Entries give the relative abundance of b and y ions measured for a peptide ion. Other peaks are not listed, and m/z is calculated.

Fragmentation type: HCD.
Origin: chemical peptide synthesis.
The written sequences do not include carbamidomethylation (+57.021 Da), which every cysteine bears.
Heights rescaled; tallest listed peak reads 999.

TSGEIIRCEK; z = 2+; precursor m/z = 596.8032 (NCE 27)
#1 [147.113, 300] <y1>
#2 [189.087, 440] <b2>
#3 [246.108, 80] <b3>
#4 [276.155, 50] <y2>
#5 [375.151, 430] <b4>
#6 [409.731, 70] <y6++>
#7 [436.186, 120] <y3>
#8 [474.253, 90] <y7++>
#9 [488.235, 200] <b5>
#10 [502.763, 999] <y8++>
#11 [523.750, 80] <b9++>
#12 [546.279, 899] <y9++>
#13 [592.287, 470] <y4>
#14 [601.319, 70] <b6>
#15 [705.371, 529] <y5>
#16 [757.420, 110] <b7>
#17 [818.455, 410] <y6>
#18 [917.451, 60] <b8>
#19 [947.498, 90] <y7>
#20 [1004.519, 509] <y8>
#21 [1046.494, 330] <b9>
#22 [1091.551, 80] <y9>

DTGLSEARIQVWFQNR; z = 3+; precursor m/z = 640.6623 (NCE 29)
#1 [175.119, 20] <y1>
#2 [217.082, 130] <b2>
#3 [274.103, 120] <b3>
#4 [375.688, 10] <y5++>
#5 [387.187, 40] <b4>
#6 [417.220, 30] <y3>
#7 [474.219, 10] <b5>
#8 [564.289, 90] <y4>
#9 [623.844, 30] <y9++>
#10 [659.362, 230] <y10++>
#11 [723.884, 180] <y11++>
#12 [750.368, 100] <y5>
#13 [767.400, 999] <y12++>
#14 [823.942, 130] <y13++>
#15 [849.437, 50] <y6>
#16 [852.452, 609] <y14++>
#17 [977.495, 10] <y7>
#18 [1071.543, 20] <b10>
#19 [1170.611, 10] <b11>

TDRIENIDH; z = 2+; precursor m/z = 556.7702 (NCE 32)
#1 [156.077, 999] <y1>
#2 [217.082, 20] <b2>
#3 [271.104, 340] <y2>
#4 [365.180, 30] <b6++>
#5 [373.183, 60] <b3>
#6 [384.188, 30] <y3>
#7 [448.733, 110] <y7++>
#8 [486.267, 30] <b4>
#9 [498.231, 40] <y4>
#10 [506.246, 20] <y8++>
#11 [615.310, 100] <b5>
#12 [627.273, 20] <y5>
#13 [729.353, 300] <b6>
#14 [740.357, 30] <y6>
#15 [842.437, 160] <b7>
#16 [957.464, 929] <b8>